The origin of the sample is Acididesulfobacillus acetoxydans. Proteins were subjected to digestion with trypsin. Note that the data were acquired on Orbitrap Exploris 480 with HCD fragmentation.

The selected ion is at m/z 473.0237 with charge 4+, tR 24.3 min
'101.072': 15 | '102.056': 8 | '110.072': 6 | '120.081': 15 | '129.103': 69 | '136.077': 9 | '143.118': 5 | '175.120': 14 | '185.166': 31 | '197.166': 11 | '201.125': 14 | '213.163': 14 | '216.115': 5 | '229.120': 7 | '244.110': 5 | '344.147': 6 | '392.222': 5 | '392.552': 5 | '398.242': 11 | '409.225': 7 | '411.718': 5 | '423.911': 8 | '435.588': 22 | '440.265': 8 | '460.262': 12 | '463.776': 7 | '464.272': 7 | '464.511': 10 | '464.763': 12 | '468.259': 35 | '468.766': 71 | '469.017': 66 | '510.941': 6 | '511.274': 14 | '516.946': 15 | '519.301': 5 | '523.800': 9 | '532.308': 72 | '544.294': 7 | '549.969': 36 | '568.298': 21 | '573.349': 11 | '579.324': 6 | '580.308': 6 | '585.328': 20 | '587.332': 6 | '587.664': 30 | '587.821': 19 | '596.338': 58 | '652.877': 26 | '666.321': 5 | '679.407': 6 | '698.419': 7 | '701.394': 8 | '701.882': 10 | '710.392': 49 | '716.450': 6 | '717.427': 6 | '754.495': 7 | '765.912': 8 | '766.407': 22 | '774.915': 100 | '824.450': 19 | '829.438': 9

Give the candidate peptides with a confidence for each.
{"KLVEDLQKLRQEAYR": "99%"}

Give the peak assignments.
ion	m/z
y12^2+	774.915
y8^2+	532.308
precursor-17^4+	468.766
precursor-17^4+ 13C	469.017
y9^2+	596.338
y11^2+	710.392
y13^3+	549.969
y7^2+	468.259
internal LV-28	185.166
y14^3+	587.664
y10^2+	652.877
y12-17^2+	766.407
y10^3+	435.588
b5-17	568.298
b5	585.328
y9-17^2+	587.821
y13^2+	824.450
Q immonium	101.072
y12^3+	516.946
internal VE-28	201.125
internal LV	213.163
y1	175.120
y11-17^2+	701.882
Y immonium	136.077
y12-18^2+	765.912
y11-18^2+	701.394
E immonium	102.056
b6	698.419
internal VE	229.120
y3	409.225
internal VED	344.147
y9-18^2+	587.332
y6^2+	411.718
y5	666.321

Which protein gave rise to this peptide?
Control of competence regulator ComK, YlbF/YmcA (DEACI_0469, A0A8S0X373), residues 42 to 56.